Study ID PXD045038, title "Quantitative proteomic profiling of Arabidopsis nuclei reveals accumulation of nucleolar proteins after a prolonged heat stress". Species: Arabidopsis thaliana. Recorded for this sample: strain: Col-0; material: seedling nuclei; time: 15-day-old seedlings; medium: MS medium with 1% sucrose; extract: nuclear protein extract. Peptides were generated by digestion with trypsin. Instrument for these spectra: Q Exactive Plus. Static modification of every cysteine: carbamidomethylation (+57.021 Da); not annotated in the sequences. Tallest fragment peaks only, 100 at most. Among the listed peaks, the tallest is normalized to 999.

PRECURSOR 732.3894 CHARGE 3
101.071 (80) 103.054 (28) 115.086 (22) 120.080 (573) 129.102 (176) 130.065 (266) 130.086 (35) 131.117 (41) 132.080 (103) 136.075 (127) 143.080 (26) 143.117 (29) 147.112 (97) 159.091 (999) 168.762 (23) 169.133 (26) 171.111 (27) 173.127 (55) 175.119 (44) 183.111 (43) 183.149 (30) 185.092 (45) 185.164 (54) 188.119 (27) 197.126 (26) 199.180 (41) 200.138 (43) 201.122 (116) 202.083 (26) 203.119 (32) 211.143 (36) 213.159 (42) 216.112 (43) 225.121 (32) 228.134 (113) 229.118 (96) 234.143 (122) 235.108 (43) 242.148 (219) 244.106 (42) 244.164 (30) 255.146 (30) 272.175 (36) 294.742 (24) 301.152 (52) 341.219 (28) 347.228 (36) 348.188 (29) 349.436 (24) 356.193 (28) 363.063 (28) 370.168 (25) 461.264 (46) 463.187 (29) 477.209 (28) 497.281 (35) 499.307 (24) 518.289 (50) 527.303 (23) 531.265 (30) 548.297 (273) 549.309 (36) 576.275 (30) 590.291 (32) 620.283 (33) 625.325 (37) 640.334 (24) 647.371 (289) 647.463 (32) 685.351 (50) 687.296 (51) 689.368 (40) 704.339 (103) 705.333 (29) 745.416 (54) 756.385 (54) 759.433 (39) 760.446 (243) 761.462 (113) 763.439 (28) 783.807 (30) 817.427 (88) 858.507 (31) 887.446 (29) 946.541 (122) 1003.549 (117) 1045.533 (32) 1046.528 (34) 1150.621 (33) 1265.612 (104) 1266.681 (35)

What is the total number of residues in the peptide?
It has 19 residues.

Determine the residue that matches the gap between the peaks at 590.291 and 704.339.
Gap of 114.048 observed, consistent with residue mass 114.043 for asparagine (N).

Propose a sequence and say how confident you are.
IQYGQNLLDFGWIVSNLSK (prob. 0.99)

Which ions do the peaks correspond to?
101.071 -> Imm-Q; 120.080 -> Imm-F; 129.102 -> y1-H2O; 130.086 -> y1-NH3; 136.075 -> Imm-Y; 147.112 -> y1; 159.091 -> Imm-W; 173.127 -> int LS-CO; 183.111 -> int LS-H2O; 185.164 -> int IV-CO; 200.138 -> int NL-CO; 201.122 -> int LS; 202.083 -> int SN; 213.159 -> int IV; 216.112 -> int GW-CO; 225.121 -> b2-NH3; 228.134 -> int NL; 229.118 -> int LD; 234.143 -> y2; 242.148 -> b2; 244.106 -> int GW; 301.152 -> int VSN; 341.219 -> int NLL; 347.228 -> y3; 356.193 -> int QNL; 461.264 -> y4; 477.209 -> int QYGQ; 548.297 -> y5; 590.291 -> b5; 647.371 -> y6; 704.339 -> b6; 760.446 -> y7; 817.427 -> b7; 887.446 -> y16-NH3(2+); 946.541 -> y8; 1003.549 -> y9; 1045.533 -> b9; 1046.528 -> b9 13C; 1150.621 -> y10

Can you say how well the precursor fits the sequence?
Theory gives m/z 732.3880; the error is then +1.9 ppm.